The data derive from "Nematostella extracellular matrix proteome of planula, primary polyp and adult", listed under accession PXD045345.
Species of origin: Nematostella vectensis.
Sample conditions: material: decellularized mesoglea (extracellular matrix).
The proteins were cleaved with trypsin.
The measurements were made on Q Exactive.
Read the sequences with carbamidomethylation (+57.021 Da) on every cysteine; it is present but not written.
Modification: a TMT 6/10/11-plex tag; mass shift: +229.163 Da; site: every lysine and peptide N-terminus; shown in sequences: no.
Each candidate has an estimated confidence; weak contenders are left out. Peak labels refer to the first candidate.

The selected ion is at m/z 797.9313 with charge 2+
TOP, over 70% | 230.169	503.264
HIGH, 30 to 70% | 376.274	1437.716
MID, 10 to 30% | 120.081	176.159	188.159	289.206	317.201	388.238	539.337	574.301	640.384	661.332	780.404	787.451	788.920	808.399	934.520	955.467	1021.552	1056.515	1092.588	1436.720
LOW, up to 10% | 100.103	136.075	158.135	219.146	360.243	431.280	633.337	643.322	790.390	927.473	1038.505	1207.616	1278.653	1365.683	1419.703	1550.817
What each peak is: y1 +K = 376.274 | y2 +Y = 539.337 | y3 +T = 640.384 | y4 +F = 787.451 | y5 +F = 934.520 | y6 +S = 1021.552 | y7 +A = 1092.588 | y8 +D = 1207.616 | y9 +A = 1278.653 | b1 +S = 317.201 | b2 +A = 388.238 | b3 +D = 503.264 | b4 +A = 574.301 | b5 +S = 661.332 | b6 +F = 808.399 | b7 +F = 955.467 | b8 +T = 1056.515 | b5-H2O = 643.322 | b6-H2O = 790.390 | b8-H2O = 1038.505 | a1 = 289.206 | a2 = 360.243 | a5 = 633.337 | a6 = 780.404 | a7 = 927.473 | p-H2O++ = 788.920 | imm F = 120.081 | imm Y = 136.075 | cleaved tag = 230.169
Best hit: SADASFFTYK (near certain, 99%)
Chemical formula: C69[13C]8H113N13[15N]2O21
Explained intensity: 81%
Cleavages seen: 9 of 9
Measured neutral mass: 1593.848 Da
Specificity: one end was not made by the enzyme
Order not shown by the fragments: none